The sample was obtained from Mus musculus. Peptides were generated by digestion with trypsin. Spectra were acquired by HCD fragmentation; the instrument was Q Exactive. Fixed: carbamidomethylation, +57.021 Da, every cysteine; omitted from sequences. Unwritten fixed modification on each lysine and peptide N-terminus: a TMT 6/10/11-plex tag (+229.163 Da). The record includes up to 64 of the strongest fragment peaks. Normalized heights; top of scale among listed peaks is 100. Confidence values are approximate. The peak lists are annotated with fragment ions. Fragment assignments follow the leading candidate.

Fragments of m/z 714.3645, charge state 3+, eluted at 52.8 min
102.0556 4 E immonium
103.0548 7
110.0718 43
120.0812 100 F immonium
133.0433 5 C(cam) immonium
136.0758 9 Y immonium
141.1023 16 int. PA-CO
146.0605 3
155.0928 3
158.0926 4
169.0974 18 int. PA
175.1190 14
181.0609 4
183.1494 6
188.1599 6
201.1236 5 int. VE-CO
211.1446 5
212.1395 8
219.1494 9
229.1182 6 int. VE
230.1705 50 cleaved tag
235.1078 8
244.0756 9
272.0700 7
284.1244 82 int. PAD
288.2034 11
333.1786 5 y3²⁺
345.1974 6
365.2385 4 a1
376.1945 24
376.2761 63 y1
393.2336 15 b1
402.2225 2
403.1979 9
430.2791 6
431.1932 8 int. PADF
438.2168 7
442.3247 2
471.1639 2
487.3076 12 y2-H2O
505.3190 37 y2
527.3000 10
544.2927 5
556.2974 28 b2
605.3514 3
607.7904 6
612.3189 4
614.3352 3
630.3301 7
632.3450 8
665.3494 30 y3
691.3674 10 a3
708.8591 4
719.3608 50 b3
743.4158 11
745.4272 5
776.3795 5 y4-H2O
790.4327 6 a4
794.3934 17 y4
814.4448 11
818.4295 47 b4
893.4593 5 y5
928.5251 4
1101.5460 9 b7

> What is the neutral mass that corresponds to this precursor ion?
From (m/z − 1.00728) × 3 we get 2140.072 Da.

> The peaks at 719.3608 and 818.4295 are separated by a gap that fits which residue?
The two peaks differ by 99.0687; this matches valine (V), residue mass 99.0684.

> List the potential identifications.
#1 YYYVPADFVECEK (0.99)